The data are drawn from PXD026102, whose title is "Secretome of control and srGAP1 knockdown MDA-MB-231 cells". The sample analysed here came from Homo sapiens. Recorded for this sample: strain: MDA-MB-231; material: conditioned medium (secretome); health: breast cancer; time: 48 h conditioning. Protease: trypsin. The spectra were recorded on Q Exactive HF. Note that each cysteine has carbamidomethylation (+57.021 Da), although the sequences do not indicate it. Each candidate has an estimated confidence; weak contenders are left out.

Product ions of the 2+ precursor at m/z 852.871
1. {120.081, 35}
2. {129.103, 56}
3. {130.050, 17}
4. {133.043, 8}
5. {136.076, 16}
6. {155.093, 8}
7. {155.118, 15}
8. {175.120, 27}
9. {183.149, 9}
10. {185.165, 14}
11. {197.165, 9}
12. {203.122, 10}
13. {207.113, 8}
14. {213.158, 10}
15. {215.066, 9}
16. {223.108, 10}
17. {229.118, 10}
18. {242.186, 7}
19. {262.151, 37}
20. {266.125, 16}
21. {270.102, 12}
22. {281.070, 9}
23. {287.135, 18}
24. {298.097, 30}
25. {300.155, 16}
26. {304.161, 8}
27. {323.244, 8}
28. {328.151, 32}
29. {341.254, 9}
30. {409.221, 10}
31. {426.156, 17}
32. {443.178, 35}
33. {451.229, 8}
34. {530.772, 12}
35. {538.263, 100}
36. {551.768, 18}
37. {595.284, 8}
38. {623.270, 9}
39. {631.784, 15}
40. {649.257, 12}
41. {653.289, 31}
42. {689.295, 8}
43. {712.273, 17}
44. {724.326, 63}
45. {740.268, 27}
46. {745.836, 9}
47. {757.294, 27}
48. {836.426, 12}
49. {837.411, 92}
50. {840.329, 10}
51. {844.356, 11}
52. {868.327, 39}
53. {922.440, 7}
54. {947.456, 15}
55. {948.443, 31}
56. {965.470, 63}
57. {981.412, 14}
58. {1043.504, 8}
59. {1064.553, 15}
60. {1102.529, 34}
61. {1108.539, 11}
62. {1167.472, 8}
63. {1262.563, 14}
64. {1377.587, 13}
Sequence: (fo)-GELDCHQLADSFRE
Conf.: 0.90
Monoisotopic mass: 1703.7209 Da; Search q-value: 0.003; Organism: Homo sapiens; Precursor neutral mass: 1703.727 Da; Residues the ladder does not order: G1-E2, R13-E14
Annotation:
y4: 538.26
y7: 837.41
y6: 724.33
y8: 965.47
b7: 868.33
b4: 443.18
imm F: 120.08
y9: 1102.53
b3: 328.15
y5: 653.29
y8-NH3: 948.44
CH internal: 298.10
b6: 740.27
y2-NH3: 287.14
y9²⁺: 551.77
b7-NH3²⁺: 426.16
y1-H2O: 130.05
a6: 712.27
a3: 300.16
HQ internal: 266.13
y8-H2O: 947.46
y10²⁺: 631.78
b8: 981.41
y10: 1262.56
y11: 1377.59
CH-CO internal: 270.10
precursor-NH3²⁺: 844.36
LD internal: 229.12
a7: 840.33
b2: 215.07
y10-NH3²⁺: 623.27
y12²⁺: 745.84
b10: 1167.47
imm C(cam): 133.04
y2: 304.16
y3: 451.23
y11²⁺: 689.30